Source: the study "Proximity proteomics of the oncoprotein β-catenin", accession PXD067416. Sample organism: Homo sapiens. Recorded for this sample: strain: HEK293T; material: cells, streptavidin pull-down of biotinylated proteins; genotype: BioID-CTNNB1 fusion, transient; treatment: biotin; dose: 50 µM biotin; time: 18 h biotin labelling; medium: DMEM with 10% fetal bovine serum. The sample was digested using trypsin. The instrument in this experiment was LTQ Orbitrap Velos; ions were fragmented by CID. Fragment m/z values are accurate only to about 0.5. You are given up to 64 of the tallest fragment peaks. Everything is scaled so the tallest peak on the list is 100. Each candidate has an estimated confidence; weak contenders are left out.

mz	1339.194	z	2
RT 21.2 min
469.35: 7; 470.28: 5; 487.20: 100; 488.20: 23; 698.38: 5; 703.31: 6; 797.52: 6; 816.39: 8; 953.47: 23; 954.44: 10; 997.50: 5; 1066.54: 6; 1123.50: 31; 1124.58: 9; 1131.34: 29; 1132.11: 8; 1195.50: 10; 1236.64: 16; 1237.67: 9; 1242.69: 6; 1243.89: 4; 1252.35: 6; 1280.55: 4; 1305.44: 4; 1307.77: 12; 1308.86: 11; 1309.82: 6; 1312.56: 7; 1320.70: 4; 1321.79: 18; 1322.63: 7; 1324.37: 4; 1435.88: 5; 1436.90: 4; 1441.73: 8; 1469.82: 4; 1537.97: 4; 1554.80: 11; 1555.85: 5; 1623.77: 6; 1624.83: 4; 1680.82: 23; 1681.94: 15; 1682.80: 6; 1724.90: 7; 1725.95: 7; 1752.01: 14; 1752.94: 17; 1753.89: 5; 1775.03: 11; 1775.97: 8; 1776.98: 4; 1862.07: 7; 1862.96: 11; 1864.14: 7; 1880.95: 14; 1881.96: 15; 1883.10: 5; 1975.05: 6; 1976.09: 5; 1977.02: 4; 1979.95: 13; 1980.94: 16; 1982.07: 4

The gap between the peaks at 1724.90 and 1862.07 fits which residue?
Observed 137.17, residue mass 137.06, matched to histidine (H).

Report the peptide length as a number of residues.
Residue count: 26.

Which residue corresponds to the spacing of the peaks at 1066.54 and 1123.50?
Difference 56.96, in line with glycine (G) (residue mass 57.02).

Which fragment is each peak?
469.35 = y4-H2O, 487.20 = y4, 488.20 = y4 isotope, 698.38 = b7, 703.31 = y6, 797.52 = b8, 816.39 = y7, 953.47 = y8, 954.44 = y8 isotope, 997.50 = b10, 1066.54 = y9, 1123.50 = y10, 1124.58 = y10 isotope, 1131.34 = y22(2+), 1195.50 = y23(2+), 1236.64 = y11, 1237.67 = y11 isotope, 1242.69 = b13, 1243.89 = b13 isotope, 1307.77 = y12, 1308.86 = y12 isotope, 1435.88 = y13, 1436.90 = y13 isotope, 1441.73 = b15, 1554.80 = b16, 1555.85 = b16 isotope, 1623.77 = y15, 1624.83 = y15 isotope, 1680.82 = y16, 1681.94 = y16 isotope, 1724.90 = b18, 1725.95 = b18 isotope, 1752.01 = y17, 1752.94 = y17 isotope, 1862.07 = b19, 1862.96 = y18-H2O, 1864.14 = y18-H2O isotope, 1880.95 = y18, 1881.96 = y18 isotope, 1975.05 = b20, 1976.09 = b20 isotope, 1979.95 = y19, 1980.94 = y19 isotope

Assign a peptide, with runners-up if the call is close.
SSNKPAIVEAGGMQALGLHLTDPSQR
Probability correct: 0.99

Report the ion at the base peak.
The peak at m/z 487.20 is y4: the last 4 residues (PSQR), charge 1+.

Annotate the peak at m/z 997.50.
m/z 997.50: b10, the first 10 residues (SSNKPAIVEA), charge 1+.

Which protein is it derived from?
Catenin beta-1 (CTNNB1, P35222), residues 351 to 376.

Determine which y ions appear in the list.
y4, y6, y7, y8, y9, y10, y11, y12, y13, y15, y16, y17, y18, y19, y22 and y23.